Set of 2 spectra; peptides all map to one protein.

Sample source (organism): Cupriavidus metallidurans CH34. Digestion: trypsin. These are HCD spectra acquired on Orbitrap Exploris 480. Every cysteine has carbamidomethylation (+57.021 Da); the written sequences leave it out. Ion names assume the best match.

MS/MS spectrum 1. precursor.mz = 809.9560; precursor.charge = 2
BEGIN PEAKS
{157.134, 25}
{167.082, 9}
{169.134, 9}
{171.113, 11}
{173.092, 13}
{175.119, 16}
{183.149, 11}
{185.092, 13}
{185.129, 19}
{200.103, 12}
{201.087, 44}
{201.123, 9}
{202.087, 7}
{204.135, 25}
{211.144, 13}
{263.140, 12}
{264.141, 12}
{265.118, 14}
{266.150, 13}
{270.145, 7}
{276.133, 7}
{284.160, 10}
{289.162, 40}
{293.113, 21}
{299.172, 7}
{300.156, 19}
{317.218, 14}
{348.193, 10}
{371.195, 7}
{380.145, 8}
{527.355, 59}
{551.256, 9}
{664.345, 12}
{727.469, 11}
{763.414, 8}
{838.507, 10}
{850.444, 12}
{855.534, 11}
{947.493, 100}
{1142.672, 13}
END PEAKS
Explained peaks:
157.134	a_2
185.129	b_2
204.135	y_2
317.218	y_3
348.193	b_3
380.145	int. YES
527.355	y_5
727.469	y_7
838.507	y_8-NH3
855.534	y_8
1142.672	y_11
Call: ALYESSIQSLPLLGK, probability 99%

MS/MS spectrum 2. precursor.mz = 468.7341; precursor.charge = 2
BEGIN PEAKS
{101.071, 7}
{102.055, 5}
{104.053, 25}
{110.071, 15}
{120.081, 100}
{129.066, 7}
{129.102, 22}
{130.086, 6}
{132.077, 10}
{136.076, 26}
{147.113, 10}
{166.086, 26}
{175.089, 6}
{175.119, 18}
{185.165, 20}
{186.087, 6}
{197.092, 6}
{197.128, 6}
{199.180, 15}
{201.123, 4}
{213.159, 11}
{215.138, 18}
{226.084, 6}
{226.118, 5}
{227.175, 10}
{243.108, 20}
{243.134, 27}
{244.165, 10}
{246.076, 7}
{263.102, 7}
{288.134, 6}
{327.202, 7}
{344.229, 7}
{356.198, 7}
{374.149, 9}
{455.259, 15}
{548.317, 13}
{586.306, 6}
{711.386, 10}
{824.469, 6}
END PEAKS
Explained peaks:
101.071	Q immonium
104.053	M immonium
120.081	F immonium
166.086	y_1
185.165	a_2
213.159	b_2
263.102	y_2-NH3
327.202	b_3
374.149	int. NQM
455.259	b_4
586.306	b_5
Call: VLNQMANF, probability 95%

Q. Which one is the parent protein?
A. Phosphoribosylaminoimidazole-succinocarboxamide synthase (purC, Q1LR36).

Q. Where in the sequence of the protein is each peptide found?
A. ALYESSIQSLPLLGK (4-18), VLNQMANF (57-64).

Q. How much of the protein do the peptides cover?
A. The sequence coverage is 23 of 302 residues, equal to 8%.